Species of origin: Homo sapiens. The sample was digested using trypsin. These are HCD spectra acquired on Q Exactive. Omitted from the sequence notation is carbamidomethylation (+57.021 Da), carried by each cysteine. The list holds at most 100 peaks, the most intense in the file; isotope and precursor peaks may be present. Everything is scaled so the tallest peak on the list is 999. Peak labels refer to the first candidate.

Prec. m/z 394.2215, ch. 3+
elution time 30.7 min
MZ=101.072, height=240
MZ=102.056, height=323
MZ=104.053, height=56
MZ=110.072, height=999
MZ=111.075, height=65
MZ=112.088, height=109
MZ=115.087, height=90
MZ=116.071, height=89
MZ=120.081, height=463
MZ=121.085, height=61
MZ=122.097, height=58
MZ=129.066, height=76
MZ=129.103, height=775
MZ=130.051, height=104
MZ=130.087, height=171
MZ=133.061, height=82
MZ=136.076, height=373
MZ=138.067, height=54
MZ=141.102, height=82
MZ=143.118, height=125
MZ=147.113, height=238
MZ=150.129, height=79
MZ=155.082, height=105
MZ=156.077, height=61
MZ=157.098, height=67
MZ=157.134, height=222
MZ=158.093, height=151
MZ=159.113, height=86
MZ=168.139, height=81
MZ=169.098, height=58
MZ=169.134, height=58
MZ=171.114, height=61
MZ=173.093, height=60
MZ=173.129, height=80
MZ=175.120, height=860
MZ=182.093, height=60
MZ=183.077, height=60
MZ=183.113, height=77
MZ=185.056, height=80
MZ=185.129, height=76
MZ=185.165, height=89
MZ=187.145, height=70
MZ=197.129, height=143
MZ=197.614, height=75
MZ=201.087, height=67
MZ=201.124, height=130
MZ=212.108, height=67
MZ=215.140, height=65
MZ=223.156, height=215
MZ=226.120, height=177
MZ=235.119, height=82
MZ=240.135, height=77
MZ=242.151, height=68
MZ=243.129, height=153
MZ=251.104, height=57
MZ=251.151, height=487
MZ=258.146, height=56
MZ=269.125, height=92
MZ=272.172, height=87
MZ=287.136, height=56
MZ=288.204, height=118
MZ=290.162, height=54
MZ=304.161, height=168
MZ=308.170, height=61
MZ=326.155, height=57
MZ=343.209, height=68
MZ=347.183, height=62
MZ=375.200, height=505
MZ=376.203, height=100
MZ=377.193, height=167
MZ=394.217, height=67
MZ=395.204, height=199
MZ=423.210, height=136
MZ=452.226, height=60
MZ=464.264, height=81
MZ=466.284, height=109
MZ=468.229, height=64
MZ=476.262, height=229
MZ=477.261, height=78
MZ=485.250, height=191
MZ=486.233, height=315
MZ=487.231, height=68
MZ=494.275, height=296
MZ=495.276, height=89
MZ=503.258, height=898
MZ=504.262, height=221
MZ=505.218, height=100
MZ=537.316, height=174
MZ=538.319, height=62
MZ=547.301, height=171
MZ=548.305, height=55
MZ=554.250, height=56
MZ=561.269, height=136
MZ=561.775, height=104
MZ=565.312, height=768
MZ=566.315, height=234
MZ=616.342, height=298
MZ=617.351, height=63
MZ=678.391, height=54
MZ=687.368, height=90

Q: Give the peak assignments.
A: immonium Q 101.072, immonium E 102.056, immonium H 110.072, immonium H 13C 111.075, immonium R-NH3 112.088, int(LG-CO) 143.118, int(AI-CO) 157.134, y1-NH3+ 158.093, int(LG) 171.114, int(AE-CO) 173.093, y1+ 175.120, int(AE-H2O) 183.077, int(AI) 185.129, int(AE) 201.087, a2+ 223.156, int(LGS-H2O) 240.135, int(IQ) 242.151, y4-H2O++ 243.129, b2+ 251.151, int(LGS) 258.146, y2-NH3+ 287.136, b3-H2O+ 290.162, y2+ 304.161, b3+ 308.170, y3+ 375.200, y3+ 13C 376.203, b4-H2O+ 377.193, prec+++ 394.217, b5-H2O+ 476.262, b5-H2O+ 13C 477.261, y4-H2O+ 485.250, y4-NH3+ 486.233, b5+ 494.275, b5+ 13C 495.276, y4+ 503.258, y4+ 13C 504.262, a6+ 537.316, a6+ 13C 538.319, b6-H2O+ 547.301, b6-H2O+ 13C 548.305, b6+ 565.312, b6+ 13C 566.315, y5+ 616.342, y5+ 13C 617.351, b7+ 678.391, y6+ 687.368

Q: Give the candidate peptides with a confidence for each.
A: HLGSVAIQAER - 99%

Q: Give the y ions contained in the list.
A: y1, y2, y3, y4, y5 and y6.

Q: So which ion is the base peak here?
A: It is immonium H at m/z 110.072: the immonium ion of histidine.